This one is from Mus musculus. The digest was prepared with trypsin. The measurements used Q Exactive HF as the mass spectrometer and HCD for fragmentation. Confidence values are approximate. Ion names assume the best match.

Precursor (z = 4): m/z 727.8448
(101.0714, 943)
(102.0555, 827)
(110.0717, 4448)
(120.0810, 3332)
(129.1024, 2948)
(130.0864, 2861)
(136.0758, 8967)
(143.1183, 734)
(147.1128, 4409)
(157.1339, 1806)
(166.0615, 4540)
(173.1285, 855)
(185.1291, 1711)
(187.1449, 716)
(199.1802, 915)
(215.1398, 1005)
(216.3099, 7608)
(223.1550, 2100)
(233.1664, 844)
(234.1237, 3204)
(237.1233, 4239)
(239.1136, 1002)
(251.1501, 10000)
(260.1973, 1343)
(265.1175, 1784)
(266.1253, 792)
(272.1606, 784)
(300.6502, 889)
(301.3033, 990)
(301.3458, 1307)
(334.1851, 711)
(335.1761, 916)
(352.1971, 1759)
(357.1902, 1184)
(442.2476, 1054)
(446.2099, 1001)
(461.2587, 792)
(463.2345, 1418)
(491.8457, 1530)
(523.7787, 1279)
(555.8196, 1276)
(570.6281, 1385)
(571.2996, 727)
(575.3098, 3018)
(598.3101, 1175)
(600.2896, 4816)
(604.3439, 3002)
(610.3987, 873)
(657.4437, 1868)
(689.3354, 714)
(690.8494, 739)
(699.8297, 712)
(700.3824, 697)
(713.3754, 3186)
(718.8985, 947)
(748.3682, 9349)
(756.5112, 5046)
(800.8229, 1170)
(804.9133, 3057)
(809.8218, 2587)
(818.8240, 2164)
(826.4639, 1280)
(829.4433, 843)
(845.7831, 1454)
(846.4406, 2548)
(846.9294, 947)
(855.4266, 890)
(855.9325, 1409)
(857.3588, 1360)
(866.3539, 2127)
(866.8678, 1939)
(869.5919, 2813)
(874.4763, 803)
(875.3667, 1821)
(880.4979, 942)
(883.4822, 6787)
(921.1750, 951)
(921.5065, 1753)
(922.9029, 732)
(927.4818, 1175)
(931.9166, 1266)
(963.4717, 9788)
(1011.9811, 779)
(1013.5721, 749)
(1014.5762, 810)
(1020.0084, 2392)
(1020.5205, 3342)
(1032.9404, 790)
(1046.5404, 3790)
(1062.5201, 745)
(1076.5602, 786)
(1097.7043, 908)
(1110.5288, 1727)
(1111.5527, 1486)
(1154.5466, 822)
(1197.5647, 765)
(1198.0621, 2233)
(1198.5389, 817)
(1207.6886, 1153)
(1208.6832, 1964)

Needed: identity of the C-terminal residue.
Lysine, K.

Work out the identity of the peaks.
147.1128 y1 | 335.1761 y3 | 463.2345 y4 | 600.2896 y5 | 300.6502 y5++ | 713.3754 y6 | 357.1902 y6++ | 826.4639 y7 | 883.4822 y8 | 442.2476 y8++ | 1046.5404 y9 | 523.7787 y9++ | 1110.5288 y20++ | 1197.5647 y22++ | 251.1501 b2 | 352.1971 b3 | 689.3354 b6 | 818.8240 b15++ | 875.3667 b16++ | 931.9166 b17++ | 129.1024 y1-H2O | 130.0864 y1-NH3 | 446.2099 y4-NH3 | 700.3824 y13-NH3++ | 334.1851 b3-H2O | 809.8218 b15-H2O++ | 866.3539 b16-H2O++ | 922.9029 b17-H2O++ | 1032.9404 b19-H2O++ | 223.1550 a2 | 101.0714 immonium Q | 110.0717 immonium H | 120.0810 immonium F | 136.0758 immonium Y

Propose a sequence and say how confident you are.
IHTYSSPTFCDHCGSLLYGLIHQGMK, near certain, 99%

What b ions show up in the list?
b2, b3, b6, b15, b16 and b17.

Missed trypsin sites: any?
None.

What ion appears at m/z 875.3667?
m/z 875.3667, ion b16++, the first 16 residues (IHTYSSPTFCDHCGSL), charge 2+.

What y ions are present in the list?
y1, y3, y4, y5, y6, y7, y8, y9, y20 and y22.